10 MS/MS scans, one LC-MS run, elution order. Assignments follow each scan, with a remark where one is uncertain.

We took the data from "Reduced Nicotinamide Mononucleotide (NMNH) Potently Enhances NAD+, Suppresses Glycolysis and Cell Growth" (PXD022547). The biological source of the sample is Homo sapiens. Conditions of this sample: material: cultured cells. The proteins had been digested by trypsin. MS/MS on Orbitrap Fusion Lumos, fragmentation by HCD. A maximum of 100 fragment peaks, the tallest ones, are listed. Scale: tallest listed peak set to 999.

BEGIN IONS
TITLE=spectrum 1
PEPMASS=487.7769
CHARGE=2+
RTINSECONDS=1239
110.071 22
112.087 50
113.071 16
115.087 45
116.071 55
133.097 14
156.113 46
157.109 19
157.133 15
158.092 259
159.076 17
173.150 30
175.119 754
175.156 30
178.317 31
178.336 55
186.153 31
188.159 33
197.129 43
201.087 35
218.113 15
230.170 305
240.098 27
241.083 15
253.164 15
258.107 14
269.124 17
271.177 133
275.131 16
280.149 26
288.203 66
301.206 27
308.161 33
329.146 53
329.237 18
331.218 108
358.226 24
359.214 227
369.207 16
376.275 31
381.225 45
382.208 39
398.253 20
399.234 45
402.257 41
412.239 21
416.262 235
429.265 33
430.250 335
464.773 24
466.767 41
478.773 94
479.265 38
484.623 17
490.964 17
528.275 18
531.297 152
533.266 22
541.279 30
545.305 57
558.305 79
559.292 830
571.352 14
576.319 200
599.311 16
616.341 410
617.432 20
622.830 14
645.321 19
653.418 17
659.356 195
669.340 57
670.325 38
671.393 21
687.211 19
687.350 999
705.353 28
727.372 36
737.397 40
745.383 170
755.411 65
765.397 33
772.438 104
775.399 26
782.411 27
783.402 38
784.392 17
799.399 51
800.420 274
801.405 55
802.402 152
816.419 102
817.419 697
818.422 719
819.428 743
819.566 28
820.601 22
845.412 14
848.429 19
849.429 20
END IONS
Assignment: [TMT6plex]-EAEGALR - uncertain
What each peak is:
- y1, 175.119
- y2, 288.203
- y4, 416.262
- y5, 545.305
- y6, 616.341
- b1, 359.214
- b2, 430.250
- b3, 559.292
- b5, 687.350
- y1-H2O, 157.109
- y1-NH3, 158.092
- y2-NH3, 271.177
- y4-H2O, 398.253
- y4-NH3, 399.234
- y5-NH3, 528.275
- y6-NH3, 599.311
- b2-H2O, 412.239
- b3-H2O, 541.279
- b5-H2O, 669.340
- a1, 331.218
- a2, 402.257
- a3, 531.297
- a5, 659.356
- prec-H2O²⁺, 478.773
- prec-NH3²⁺, 479.265
- int AE, 201.087
- int AEG-H2O, 240.098
- int AEG, 258.107
- int AEGA, 329.146
- R-NH3 immonium, 112.087
- cleaved tag, 230.170

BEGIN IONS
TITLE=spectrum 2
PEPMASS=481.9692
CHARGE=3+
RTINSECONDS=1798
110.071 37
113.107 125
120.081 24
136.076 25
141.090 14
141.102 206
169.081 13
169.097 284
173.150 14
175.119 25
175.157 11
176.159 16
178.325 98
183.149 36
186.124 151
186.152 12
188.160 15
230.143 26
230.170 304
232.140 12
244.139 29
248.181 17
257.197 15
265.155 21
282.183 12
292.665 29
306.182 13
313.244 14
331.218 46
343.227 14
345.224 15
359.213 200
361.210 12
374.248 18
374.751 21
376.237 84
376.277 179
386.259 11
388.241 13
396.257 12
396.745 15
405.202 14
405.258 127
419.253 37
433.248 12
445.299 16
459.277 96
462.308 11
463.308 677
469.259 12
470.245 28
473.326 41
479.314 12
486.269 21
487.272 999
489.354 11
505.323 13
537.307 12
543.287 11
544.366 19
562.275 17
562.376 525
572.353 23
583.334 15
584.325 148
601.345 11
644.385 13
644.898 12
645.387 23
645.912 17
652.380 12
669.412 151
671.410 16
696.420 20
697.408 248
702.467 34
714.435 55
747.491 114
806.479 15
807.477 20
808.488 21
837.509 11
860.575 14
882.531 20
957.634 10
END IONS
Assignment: not identified

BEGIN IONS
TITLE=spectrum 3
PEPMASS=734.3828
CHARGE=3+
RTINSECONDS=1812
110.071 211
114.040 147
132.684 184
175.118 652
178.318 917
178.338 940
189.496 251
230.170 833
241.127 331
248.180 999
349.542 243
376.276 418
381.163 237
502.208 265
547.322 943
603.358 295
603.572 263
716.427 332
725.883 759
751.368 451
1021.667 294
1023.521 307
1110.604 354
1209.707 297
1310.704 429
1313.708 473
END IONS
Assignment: not identified

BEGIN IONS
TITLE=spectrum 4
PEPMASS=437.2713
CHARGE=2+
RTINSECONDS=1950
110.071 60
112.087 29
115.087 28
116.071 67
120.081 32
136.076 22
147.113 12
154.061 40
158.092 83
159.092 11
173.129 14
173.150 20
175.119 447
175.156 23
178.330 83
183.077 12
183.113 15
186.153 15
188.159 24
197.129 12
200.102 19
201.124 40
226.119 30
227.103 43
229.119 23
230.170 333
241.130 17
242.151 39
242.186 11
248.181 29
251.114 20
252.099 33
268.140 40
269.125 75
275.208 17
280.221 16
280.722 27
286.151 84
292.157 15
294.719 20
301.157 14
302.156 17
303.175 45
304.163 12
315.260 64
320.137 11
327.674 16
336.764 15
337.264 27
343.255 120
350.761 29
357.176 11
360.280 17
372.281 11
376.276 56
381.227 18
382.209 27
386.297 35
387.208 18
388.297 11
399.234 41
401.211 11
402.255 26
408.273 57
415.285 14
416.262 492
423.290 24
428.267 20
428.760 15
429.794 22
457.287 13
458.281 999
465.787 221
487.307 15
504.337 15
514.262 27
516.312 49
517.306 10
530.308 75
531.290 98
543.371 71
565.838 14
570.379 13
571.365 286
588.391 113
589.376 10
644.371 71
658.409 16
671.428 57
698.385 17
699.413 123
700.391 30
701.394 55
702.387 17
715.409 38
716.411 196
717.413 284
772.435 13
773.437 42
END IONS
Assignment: unidentified

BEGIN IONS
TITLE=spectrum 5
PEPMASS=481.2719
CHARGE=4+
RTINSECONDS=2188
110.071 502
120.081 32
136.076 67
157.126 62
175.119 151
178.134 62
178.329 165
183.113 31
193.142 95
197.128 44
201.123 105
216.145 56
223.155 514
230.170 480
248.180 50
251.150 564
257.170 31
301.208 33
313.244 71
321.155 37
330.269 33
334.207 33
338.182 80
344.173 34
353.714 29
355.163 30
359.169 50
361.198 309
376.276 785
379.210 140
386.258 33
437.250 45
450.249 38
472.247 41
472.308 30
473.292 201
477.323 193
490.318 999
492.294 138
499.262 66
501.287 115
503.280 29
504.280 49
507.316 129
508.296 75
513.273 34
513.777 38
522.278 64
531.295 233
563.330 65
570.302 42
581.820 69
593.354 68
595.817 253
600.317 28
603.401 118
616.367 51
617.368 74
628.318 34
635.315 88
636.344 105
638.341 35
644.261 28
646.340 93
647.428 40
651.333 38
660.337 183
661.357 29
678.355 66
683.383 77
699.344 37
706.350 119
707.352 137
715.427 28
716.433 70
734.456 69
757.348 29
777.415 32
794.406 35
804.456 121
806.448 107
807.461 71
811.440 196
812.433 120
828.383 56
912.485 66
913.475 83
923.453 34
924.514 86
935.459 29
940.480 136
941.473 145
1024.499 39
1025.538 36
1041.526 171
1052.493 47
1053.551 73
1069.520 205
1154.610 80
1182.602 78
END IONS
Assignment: no peptide assigned

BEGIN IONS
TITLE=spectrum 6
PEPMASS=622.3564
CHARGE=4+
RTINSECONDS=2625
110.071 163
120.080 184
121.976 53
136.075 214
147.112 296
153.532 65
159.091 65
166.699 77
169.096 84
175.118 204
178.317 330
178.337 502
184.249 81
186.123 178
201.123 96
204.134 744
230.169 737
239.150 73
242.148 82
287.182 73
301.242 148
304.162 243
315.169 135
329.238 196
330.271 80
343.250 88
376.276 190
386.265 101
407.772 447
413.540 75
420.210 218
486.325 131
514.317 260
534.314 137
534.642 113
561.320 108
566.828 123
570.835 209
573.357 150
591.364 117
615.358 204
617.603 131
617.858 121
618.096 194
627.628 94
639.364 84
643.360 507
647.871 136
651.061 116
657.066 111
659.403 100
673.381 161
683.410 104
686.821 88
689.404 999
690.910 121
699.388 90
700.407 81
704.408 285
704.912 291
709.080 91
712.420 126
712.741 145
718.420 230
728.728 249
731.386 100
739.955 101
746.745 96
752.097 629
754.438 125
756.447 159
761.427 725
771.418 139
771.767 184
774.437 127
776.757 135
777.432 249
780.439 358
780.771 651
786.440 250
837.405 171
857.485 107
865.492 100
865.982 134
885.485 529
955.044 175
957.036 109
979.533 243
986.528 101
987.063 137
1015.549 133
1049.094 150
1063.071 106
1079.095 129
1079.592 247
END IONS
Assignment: no confident match

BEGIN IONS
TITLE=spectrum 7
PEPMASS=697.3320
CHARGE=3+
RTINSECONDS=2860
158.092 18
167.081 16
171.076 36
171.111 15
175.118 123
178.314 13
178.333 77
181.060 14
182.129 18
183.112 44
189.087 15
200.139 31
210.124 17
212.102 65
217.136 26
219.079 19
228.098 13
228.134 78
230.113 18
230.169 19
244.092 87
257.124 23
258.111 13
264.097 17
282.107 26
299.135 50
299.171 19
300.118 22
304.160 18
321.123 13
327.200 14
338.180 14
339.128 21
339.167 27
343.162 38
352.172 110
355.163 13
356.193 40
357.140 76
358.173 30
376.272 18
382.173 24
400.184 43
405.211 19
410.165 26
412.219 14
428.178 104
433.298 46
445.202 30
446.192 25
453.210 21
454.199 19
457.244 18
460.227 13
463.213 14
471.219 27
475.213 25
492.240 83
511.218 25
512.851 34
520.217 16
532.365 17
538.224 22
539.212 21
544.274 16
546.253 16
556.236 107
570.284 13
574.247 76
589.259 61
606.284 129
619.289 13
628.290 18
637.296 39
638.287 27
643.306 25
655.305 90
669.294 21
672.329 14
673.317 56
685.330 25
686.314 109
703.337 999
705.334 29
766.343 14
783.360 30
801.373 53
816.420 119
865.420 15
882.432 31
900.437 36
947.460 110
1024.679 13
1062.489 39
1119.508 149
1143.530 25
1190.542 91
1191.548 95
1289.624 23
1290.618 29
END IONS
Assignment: unknown

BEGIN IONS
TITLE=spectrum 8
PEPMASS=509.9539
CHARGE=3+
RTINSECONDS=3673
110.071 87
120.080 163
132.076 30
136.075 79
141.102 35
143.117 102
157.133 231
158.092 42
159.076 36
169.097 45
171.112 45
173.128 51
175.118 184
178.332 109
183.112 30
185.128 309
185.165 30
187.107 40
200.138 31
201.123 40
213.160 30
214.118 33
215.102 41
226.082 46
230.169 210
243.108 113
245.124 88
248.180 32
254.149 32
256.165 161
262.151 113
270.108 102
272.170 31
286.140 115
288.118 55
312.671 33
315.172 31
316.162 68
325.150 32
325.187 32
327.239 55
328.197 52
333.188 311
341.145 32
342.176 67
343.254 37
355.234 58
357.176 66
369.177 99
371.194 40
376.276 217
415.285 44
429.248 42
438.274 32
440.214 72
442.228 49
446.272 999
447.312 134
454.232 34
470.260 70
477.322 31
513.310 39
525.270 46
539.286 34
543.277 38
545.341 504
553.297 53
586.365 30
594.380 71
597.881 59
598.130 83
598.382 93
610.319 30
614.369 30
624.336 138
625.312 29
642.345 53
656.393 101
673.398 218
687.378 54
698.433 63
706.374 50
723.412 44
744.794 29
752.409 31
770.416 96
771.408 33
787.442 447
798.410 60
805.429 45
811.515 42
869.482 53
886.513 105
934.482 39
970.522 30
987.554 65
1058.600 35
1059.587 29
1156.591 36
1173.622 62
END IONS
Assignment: [TMT6plex]-TTLEMEFAK[TMT6plex] - uncertain
What each peak is:
- y1, 376.276
- y2, 447.312
- y3, 594.380
- y4, 723.412
- b3, 545.341
- b5, 805.429
- b6, 934.482
- F immonium, 120.080
- cleaved tag, 230.169

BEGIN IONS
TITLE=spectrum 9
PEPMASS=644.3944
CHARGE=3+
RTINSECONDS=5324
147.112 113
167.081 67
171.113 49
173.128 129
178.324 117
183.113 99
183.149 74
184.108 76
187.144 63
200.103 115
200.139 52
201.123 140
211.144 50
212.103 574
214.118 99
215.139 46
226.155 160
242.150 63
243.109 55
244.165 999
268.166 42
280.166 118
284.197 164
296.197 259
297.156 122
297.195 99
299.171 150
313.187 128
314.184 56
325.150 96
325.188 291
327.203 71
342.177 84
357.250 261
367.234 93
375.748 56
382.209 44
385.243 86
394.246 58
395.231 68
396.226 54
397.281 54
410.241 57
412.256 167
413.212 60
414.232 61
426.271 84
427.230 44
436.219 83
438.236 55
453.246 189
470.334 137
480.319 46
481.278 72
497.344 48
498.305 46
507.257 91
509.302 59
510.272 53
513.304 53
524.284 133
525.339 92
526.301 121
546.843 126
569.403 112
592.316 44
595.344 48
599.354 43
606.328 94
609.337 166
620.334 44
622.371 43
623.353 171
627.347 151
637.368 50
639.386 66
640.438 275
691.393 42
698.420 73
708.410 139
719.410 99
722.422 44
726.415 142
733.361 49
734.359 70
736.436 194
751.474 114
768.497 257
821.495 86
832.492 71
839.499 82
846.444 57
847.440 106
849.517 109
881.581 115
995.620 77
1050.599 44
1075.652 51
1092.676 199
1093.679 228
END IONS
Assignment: no confident match

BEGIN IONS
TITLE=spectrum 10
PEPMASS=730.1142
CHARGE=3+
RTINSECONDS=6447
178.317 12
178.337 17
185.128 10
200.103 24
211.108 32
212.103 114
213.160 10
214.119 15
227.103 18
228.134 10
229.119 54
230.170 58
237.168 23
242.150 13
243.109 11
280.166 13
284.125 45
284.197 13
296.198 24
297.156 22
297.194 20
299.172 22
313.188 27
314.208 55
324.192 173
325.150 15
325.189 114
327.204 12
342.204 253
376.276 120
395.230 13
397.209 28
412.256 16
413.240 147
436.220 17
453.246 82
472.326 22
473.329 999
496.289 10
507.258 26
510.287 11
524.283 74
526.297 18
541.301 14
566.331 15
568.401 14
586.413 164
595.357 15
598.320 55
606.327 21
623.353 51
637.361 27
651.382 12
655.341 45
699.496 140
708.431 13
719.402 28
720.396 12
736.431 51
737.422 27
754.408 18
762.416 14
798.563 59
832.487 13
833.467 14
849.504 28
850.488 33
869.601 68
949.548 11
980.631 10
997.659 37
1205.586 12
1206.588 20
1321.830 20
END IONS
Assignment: no confident match